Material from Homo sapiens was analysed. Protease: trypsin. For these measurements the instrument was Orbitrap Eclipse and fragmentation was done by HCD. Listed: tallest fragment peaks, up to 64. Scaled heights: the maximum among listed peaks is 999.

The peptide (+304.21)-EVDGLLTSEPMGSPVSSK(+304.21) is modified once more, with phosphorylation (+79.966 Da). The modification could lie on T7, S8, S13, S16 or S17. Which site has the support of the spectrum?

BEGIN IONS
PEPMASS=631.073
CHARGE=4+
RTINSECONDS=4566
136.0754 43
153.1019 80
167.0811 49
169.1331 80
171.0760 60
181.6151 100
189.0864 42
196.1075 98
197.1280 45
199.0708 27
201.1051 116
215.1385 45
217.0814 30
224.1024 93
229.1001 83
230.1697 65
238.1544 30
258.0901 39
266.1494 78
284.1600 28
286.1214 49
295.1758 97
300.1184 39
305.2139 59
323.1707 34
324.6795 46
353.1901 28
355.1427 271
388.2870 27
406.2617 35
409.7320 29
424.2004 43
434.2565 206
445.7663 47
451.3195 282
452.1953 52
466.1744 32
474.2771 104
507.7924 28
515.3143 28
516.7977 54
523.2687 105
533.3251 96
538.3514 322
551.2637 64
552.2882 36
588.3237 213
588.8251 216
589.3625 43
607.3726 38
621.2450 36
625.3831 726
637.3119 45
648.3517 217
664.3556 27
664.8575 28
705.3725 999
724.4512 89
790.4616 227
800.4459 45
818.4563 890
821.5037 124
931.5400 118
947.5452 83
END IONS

S13 fits y3 at 625.3831, y4 at 724.4512 and y5 at 821.5037; the alternative, S16, fails to. y2 at 538.3514, y3 at 625.3831 and y5 at 821.5037 will fit S13 but will not fit S17. Fits S13, not S8: y7^2 at 523.2687 and y9^2 at 637.3119. So it is S13: (+304.21)-EVDGLLTSEPMGS(+79.97)PVSSK(+304.21).

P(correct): 99%
Labelled peaks: int. PV-CO 169.1331, int. TS-H2O 171.0760, int. TS 189.0864, int. PV 197.1280, int. SE-H2O 199.0708, int. PM-CO 201.1051, int. LT 215.1385, int. SE 217.0814, int. PM 229.1001, int. PVS-H2O 266.1494, int. PVS 284.1600, int. PMG 286.1214, intact tag 305.2139, a1 406.2617, b1 434.2565, y6-H3PO4^2 445.7663, y1 451.3195, y7-H3PO4^2 474.2771, b2-H2O 515.3143, y7^2 523.2687, b2 533.3251, y2 538.3514, y9-H3PO4^2 588.3237, y9-H3PO4^2 M+1 588.8251, y3-H2O 607.3726, y3 625.3831, y9^2 637.3119, b3 648.3517, b4 705.3725, y4 724.4512, a5 790.4616, b5-H2O 800.4459, b5 818.4563, y5 821.5037, b6 931.5400, y7-H3PO4 947.5452